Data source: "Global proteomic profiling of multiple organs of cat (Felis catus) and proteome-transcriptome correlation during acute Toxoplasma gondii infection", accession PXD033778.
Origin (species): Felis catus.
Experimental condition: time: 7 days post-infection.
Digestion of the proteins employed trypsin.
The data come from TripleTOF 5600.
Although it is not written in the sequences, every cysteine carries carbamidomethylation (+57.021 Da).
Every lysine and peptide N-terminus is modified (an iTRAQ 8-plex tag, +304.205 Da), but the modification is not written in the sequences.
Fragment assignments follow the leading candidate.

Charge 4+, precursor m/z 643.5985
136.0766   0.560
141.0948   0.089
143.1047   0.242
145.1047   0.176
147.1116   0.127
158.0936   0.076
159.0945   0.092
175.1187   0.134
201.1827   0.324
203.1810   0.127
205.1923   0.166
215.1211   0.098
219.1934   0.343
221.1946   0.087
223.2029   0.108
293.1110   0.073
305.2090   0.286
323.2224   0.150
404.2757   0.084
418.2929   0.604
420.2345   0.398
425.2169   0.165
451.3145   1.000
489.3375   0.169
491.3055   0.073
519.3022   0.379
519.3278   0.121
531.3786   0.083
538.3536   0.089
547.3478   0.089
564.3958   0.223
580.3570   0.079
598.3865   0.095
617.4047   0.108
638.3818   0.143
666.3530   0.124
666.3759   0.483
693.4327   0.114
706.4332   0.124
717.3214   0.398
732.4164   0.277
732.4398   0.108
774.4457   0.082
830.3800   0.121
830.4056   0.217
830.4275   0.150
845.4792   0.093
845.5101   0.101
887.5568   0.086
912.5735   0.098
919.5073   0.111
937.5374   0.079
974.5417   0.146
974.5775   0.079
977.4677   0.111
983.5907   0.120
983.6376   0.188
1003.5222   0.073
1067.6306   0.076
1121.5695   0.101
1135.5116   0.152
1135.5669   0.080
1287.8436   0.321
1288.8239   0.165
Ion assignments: {"y1": 451.3145, "y2": 564.3958, "y3": 693.4327, "b1": 418.2929, "b2": 489.3375, "b3": 617.4047, "b4": 732.4164, "b5": 845.5101, "b6": 974.5417, "b7": 1121.5695, "immonium Y": 136.0766, "cleaved tag": 305.2090}
Proposed sequence: IAQDLEM(ox)YGINYFEIK
How sure: highly likely
Other contenders: none in contention
Chemical formula: C104[13C]14H183N25[15N]2O34S | Error: +3.8 ppm | Share of listed intensity explained: 32% | Cleavages seen: 10 of 15 | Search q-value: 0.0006 | Protein match: FERM domain-containing protein (EZR, A0ABI7YAY9) | Protein positions: 194-209 | Organism: Felis catus